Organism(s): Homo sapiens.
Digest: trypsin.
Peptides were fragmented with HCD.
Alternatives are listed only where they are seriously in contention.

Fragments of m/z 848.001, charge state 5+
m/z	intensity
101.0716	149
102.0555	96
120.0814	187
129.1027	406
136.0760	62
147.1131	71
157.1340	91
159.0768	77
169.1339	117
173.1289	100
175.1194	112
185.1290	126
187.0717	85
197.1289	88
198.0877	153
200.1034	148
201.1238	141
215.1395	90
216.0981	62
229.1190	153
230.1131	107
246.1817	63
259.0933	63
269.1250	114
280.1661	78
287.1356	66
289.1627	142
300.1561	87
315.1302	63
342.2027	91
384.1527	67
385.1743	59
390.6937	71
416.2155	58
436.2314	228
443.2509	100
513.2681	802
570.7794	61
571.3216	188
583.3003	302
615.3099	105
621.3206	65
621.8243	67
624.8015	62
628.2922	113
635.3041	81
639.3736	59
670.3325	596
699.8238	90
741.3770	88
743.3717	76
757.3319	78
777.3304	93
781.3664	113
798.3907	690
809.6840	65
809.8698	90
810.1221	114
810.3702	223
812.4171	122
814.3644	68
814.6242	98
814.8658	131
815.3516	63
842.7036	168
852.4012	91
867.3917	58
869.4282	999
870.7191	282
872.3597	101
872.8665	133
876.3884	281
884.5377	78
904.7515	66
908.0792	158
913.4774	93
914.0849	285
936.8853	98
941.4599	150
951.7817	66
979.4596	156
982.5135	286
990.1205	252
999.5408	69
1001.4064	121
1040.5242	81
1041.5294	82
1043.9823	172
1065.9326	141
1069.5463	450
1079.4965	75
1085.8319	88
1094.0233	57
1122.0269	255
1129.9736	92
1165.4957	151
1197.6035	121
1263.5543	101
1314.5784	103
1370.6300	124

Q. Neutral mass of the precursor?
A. The neutral mass is 4234.969 Da, from (m/z − 1.00728) × 5.

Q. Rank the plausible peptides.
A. {"KLPREEEEEEEDDDEEEKAPVTLLDAQSLAQSFFNR": 0.99}

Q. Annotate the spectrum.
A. y7 869.43, y6 798.39, y5 670.33, y9 1069.55, y4 583.30, y8 982.51, b23³⁺ 914.08, b22³⁺ 876.39, b25³⁺ 990.12, y3 436.23, immonium F 120.08, b21³⁺ 842.70, internal QS-H2O 198.09, internal LD 229.12, b19²⁺ 1165.50, immonium Q 101.07, internal AQ 200.10, y2 289.16, internal VT 201.12, b17²⁺ 1065.93, b14²⁺+i 872.87, internal LA 185.13, b23²⁺ 1370.63, b16²⁺ 1001.41, y10 1197.60, internal PV-CO 169.13, internal AQS-H2O 269.13, y6-NH3 781.37, y1 175.12, b14²⁺ 872.36, b21²⁺ 1263.55, internal VT-CO 173.13, internal TLLD 443.25, b15²⁺ 936.89, immonium E 102.06, b19³⁺ 777.33, b18²⁺ 1129.97, y7-NH3 852.40, internal LLD 342.20, internal LA-CO 157.13, b11²⁺ 699.82, internal TL 215.14, internal PV 197.13, internal LDA 300.16, internal DA 187.07, b10²⁺ 635.30, b12²⁺ 757.33, internal DA-CO 159.08, y6-H2O²⁺ 390.69, internal AQS 287.14, b24³⁺ 951.78, b20³⁺ 809.68, internal DAQ 315.13, internal EE 259.09, internal QS 216.10, b9²⁺ 570.78, internal PVTLLD 639.37

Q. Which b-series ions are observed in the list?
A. b9, b10, b11, b12, b14, b15, b16, b17, b18, b19, b20, b21, b22, b23, b24 and b25.

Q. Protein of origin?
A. Protein phosphatase 1F (PPM1F, P49593), residues 97 to 132.

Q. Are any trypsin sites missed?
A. The count is 3, after K1, R4 and K18.

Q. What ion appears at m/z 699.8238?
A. The peak at m/z 699.8238 is the ion b11²⁺, which here means the first 11 residues (KLPREEEEEEE), charge 2+.